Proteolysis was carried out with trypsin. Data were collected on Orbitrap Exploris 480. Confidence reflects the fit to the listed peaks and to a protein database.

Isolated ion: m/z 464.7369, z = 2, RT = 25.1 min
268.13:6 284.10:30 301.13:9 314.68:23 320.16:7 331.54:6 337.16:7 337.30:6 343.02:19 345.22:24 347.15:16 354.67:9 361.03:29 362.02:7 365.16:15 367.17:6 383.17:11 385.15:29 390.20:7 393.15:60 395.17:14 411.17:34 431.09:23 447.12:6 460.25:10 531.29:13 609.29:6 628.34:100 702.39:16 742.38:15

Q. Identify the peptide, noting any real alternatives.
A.
- WNPADLGR: high, 99%

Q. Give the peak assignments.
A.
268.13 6 unknown
284.10 30 b2-NH3
301.13 9 b2
314.68 23 y6++
320.16 7 unknown
331.54 6 unknown
337.16 7 unknown
337.30 6 unknown
343.02 19 unknown
345.22 24 y3
347.15 16 unknown
354.67 9 unknown
361.03 29 unknown
362.02 7 unknown
365.16 15 unknown
367.17 6 unknown
383.17 11 unknown
385.15 29 unknown
390.20 7 unknown
393.15 60 unknown
395.17 14 unknown
411.17 34 unknown
431.09 23 unknown
447.12 6 unknown
460.25 10 y4
531.29 13 y5
609.29 6 unknown
628.34 100 y6
702.39 16 unknown
742.38 15 y7